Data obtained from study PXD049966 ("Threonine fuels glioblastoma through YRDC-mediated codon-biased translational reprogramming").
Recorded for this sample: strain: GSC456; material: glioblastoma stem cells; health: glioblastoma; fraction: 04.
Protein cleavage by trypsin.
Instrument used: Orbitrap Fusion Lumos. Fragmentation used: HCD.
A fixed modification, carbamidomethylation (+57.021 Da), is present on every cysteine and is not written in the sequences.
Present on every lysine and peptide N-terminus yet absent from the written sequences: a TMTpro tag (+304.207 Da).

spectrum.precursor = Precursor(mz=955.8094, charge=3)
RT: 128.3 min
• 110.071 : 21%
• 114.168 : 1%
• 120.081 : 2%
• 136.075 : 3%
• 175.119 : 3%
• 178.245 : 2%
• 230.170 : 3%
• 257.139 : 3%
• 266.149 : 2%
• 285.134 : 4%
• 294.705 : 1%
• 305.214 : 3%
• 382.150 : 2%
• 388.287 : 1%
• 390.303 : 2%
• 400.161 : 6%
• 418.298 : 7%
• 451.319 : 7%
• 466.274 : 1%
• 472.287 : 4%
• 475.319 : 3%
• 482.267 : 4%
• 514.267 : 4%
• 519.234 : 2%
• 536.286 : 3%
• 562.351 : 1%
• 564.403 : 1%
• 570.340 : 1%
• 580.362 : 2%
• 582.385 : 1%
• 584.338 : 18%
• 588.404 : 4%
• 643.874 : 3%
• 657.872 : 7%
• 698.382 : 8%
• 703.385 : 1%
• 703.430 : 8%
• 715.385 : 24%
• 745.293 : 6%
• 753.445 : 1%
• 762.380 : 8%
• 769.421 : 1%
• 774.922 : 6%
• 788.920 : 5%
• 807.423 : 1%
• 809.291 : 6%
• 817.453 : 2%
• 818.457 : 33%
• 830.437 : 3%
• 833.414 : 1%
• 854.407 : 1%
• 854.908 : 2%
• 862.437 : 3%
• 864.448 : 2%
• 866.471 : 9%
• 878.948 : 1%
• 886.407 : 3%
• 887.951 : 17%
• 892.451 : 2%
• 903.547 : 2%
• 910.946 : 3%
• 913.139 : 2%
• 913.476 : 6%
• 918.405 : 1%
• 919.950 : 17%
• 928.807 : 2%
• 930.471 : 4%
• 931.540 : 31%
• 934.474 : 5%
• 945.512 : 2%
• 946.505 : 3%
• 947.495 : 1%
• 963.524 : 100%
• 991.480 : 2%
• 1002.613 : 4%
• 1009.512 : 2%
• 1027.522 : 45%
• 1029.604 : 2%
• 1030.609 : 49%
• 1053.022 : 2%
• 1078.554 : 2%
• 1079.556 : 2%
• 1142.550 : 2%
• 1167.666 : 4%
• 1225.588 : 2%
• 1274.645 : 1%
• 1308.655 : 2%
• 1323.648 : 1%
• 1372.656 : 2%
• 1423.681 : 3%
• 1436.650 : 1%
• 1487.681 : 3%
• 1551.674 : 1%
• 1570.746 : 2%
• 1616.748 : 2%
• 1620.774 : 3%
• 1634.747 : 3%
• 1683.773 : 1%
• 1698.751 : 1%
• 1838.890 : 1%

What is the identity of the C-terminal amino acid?
R, arginine.

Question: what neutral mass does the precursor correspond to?
2864.406 Da, the result of (m/z minus 1.00728) times 3.

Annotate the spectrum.
y1 (175.119), y4 (536.286), y6 (762.380), y7 (833.414), y8 (930.471), y9 (1027.522), y9²⁺ (514.267), y10 (1142.550), y12 (1436.650), y13 (1551.674), y14 (1698.751), y15²⁺ (918.405), b1 (418.298), b2 (475.319), b3 (588.404), b4 (703.430), b5 (818.457), b6 (931.540), b7 (1030.609), b8 (1167.666), b8²⁺ (584.338), b9²⁺ (657.872), b10²⁺ (715.385), b11²⁺ (788.920), b12²⁺ (862.437), b13 (1838.890), b13²⁺ (919.950), y4-CH4SO (472.287), y6-CH4SO (698.382), y7-CH4SO (769.421), y8-CH4SO (866.471), y9-CH4SO (963.524), y9-H2O (1009.512), y9-CH4SO²⁺ (482.267), y10-CH4SO (1078.554), y11-CH4SO (1225.588), y12-CH4SO (1372.656), y13-CH4SO (1487.681), y14-CH4SO (1634.747), y15-CH4SO²⁺ (886.407), b13-H2O²⁺ (910.946), a1 (390.303), a6 (903.547), a7 (1002.613), parent-CH4SO³⁺ (934.474), internal-HF-CO (257.139), internal-PPA (266.149), internal-HF (285.134), internal-HFD (400.161), imm H (110.071), imm F (120.081), intact tag (305.214), y10-CH4SO 13C (1079.556)

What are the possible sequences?
  LGIDDLVHFDFM(+15.99)DPPAPETLM(+15.99)R - 99%